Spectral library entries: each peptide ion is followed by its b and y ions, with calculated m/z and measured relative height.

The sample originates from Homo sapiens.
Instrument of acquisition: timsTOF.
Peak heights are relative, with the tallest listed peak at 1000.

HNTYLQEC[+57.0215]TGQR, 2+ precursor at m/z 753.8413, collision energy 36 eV
252.109 <805> b2,
353.157 <1000> b3,
621.277 <662> y5,
629.304 <234> b5,
750.320 <545> y6,
878.378 <299> y7,
886.405 <688> b7,
991.463 <364> y8,
1154.526 <818> y9,
1255.574 <403> y10,
1332.564 <493> b11,
1369.616 <143> y11

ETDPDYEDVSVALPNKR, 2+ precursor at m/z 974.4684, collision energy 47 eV
514.310 <693> y4,
627.394 <553> y5,
698.431 <579> y6,
884.531 <1000> y8,
983.600 <395> y9,
1227.669 <395> y11,
1250.506 <816> b11,
1390.733 <588> y12

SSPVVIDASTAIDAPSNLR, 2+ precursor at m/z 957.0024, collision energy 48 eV
272.124 <466> b3,
371.193 <945> b4,
470.261 <912> b5,
489.278 <252> y4,
583.345 <672> b6,
586.331 <664> y5,
657.368 <1000> y6,
698.372 <294> b7,
769.409 <496> b8,
772.395 <601> y7,
856.441 <269> b9,
885.479 <731> y8,
956.516 <521> y9,
957.489 <340> b10,
1028.526 <189> b11,
1057.564 <88> y10,
1141.610 <277> b12,
1144.596 <219> y11,
1215.633 <223> y12,
1256.637 <214> b13,
1327.674 <206> b14,
1330.660 <445> y13,
1443.744 <290> y14,
1542.812 <156> y15

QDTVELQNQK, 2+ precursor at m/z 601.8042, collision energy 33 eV
244.093 <785> b2,
389.214 <595> y3,
573.251 <696> b5,
630.357 <835> y5,
759.400 <1000> y6,
858.468 <962> y7,
959.516 <266> y8,
1074.543 <418> y9

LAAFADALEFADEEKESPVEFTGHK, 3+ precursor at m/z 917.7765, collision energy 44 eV
185.128 <361> b2,
256.166 <299> b3,
403.234 <361> b4,
442.241 <675> y4,
474.271 <304> b5,
501.256 <428> y9 2+,
589.298 <258> b6,
589.309 <361> y5,
629.825 <423> y11 2+,
660.335 <278> b7,
718.352 <314> y6,
773.419 <304> b8,
816.381 <443> y14 2+,
851.900 <536> y15 2+,
875.912 <351> b16 2+,
914.473 <108> y8,
919.428 <603> b17 2+,
925.434 <680> y16 2+,
989.955 <454> y17 2+,
1001.505 <412> y9,
1046.497 <335> y18 2+,
1049.530 <186> b10,
1082.010 <619> b20 2+,
1082.016 <283> y19 2+,
1130.548 <139> y10,
1139.529 <314> y20 2+,
1175.048 <1000> y21 2+,
1248.582 <351> y22 2+,
1284.100 <46> y23 2+,
1319.619 <268> y24 2+,
1702.792 <170> y15

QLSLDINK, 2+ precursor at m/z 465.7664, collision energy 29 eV
261.156 <679> y2,
374.240 <687> y3,
489.267 <931> y4,
602.351 <1000> y5,
689.383 <603> y6,
784.420 <458> b7,
802.467 <504> y7

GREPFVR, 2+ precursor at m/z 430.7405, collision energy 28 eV
175.119 <620> y1,
343.172 <310> b3,
421.256 <514> y3,
440.225 <887> b4,
518.309 <1000> y4,
587.294 <591> b5,
647.351 <437> y5,
686.362 <331> b6

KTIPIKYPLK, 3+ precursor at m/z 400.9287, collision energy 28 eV
260.197 <973> y2,
343.234 <631> b3,
357.250 <577> y3,
440.287 <504> b4,
520.313 <423> y4,
553.371 <478> b5,
648.408 <856> y5,
681.466 <432> b6,
761.492 <1000> y6,
858.545 <351> y7

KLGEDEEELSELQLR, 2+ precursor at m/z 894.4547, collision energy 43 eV
288.203 <617> y2,
416.262 <1000> y3,
529.346 <504> y4,
658.388 <209> y5,
672.320 <443> b6,
745.420 <183> y6,
858.504 <400> y7,
930.405 <78> b8,
987.547 <548> y8,
1043.489 <452> b9,
1116.589 <583> y9,
1245.632 <200> y10,
1546.723 <278> y13